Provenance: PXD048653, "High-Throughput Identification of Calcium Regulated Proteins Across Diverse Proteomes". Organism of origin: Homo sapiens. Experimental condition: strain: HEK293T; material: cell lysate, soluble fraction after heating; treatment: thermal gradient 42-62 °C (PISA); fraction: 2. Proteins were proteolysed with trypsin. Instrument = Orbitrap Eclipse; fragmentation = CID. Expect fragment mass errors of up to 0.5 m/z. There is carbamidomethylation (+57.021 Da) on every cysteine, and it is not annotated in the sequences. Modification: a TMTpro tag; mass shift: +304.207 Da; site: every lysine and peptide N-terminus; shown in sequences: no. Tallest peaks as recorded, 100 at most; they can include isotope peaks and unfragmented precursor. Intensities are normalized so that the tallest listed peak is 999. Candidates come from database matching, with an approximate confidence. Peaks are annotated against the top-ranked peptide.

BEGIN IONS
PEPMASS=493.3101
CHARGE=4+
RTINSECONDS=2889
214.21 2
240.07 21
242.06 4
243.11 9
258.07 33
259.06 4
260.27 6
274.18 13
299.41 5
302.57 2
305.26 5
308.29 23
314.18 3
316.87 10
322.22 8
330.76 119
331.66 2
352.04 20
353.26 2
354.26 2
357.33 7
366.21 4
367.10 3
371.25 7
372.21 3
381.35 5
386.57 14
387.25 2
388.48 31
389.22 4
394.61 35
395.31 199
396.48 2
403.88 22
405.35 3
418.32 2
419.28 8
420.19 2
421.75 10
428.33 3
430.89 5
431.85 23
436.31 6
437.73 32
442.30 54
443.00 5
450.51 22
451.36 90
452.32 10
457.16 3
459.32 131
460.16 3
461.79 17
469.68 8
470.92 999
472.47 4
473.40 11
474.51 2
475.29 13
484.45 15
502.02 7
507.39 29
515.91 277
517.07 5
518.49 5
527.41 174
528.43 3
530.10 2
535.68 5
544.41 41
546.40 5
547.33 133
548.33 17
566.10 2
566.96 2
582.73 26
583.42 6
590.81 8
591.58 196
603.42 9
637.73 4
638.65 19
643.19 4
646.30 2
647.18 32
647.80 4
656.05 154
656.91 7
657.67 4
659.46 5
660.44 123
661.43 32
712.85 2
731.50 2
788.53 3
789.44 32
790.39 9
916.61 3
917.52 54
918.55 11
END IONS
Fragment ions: 451.36 -> y1; 442.30 -> y2^2; 470.92 -> y3^2; 527.41 -> y4^2; 591.58 -> y5^2; 656.05 -> y6^2; 547.33 -> b2; 660.44 -> b3; 330.76 -> b3^2; 789.44 -> b4; 395.31 -> b4^2; 917.52 -> b5; 459.32 -> b5^2; 515.91 -> b6^2; 544.41 -> b7^2; 452.32 -> y1 M+1; 548.33 -> b2 M+1; 661.43 -> b3 M+1; 790.39 -> b4 M+1; 918.55 -> b5 M+1
Peptide matches:
#1 NQIEQLGKK, 99%
Calculated mass: 1969.2142 Da; Share of listed intensity explained: 80%; From protein: Alpha-aminoadipic semialdehyde synthase, mitochondrial (AASS, Q9UDR5); Order not fixed by the main ion series: N1-Q2